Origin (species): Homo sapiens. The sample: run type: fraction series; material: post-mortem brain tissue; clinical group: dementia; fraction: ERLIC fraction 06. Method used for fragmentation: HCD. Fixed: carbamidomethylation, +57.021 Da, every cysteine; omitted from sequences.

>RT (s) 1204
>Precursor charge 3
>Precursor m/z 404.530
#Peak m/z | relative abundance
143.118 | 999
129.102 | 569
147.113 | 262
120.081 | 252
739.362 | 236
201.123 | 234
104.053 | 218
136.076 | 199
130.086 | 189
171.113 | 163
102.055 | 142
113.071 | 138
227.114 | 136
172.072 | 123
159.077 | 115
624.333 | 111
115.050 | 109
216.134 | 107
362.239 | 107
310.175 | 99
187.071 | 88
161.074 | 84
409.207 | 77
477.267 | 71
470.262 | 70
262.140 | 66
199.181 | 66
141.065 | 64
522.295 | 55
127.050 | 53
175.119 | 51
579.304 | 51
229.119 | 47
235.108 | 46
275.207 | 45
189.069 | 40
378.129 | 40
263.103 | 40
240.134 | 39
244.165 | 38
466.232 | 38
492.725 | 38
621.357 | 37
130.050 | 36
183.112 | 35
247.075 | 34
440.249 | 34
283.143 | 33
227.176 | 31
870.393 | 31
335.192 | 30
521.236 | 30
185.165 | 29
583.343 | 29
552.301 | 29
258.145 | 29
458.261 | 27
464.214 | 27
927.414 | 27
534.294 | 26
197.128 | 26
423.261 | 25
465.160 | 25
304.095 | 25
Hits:
* GLGGGMDFDSKK, probability 99%
Formula: C51H82N14O18S | Calculated monoisotopic mass: 1210.5652 Da | Intensity explained: 64% | Bond coverage: 10 of 11 | From protein: NAD-dependent protein deacetylase sirtuin-2 (SIRT2, Q8IXJ6) | Protein positions: 302-313 | Neutral mass: 1210.568 Da
Assigned peaks:
143.118,a2
129.102,y1-18
147.113,y1
120.081,imm. F
739.362,y6
104.053,imm. M
130.086,y1-17
171.113,b2
172.072,int(GGG)
624.333,y5
115.050,int(GG)
216.134,int(SK)
362.239,y3
161.074,int(GM-28)
477.267,y4
235.108,int(DF-28)
275.207,y2
189.069,int(GM)
378.129,int(DFD)
263.103,int(DF)
492.725,y9^2
247.075,int(MD)
870.393,y7
521.236,y10^2
464.214,y8^2
927.414,y8
465.160,int(DFDS)
304.095,int(GMD)